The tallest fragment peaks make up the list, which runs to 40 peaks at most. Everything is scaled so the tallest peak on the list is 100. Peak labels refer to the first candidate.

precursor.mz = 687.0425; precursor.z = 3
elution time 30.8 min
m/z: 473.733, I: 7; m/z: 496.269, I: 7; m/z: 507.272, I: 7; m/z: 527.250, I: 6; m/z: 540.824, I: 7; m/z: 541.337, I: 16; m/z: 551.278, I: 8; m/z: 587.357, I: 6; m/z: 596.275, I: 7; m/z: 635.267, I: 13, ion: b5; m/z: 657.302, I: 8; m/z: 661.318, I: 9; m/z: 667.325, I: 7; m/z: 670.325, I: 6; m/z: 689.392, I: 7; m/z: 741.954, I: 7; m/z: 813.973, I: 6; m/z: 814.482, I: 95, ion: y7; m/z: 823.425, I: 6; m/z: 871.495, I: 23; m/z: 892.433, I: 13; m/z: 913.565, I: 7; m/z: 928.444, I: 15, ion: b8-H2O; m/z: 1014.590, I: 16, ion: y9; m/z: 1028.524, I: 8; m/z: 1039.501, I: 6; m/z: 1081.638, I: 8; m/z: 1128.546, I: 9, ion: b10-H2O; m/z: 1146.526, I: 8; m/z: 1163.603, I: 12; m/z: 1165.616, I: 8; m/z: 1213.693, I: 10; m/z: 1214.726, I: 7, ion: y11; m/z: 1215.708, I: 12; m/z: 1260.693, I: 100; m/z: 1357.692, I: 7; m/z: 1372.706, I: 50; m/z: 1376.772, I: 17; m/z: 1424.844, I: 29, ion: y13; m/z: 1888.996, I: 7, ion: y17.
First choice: [Carbamidomethyl]-LFDSDPITVTVPVEVSRK
Posterior probability: 30%
Close rivals: none in contention
Neutral mass: 2058.106 Da

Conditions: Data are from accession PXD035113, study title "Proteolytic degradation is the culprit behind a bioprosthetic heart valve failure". The sample under study is from Homo sapiens. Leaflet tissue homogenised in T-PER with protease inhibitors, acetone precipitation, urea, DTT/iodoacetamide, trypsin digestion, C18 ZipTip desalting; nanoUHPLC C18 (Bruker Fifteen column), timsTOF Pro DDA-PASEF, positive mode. Protein cleavage by trypsin.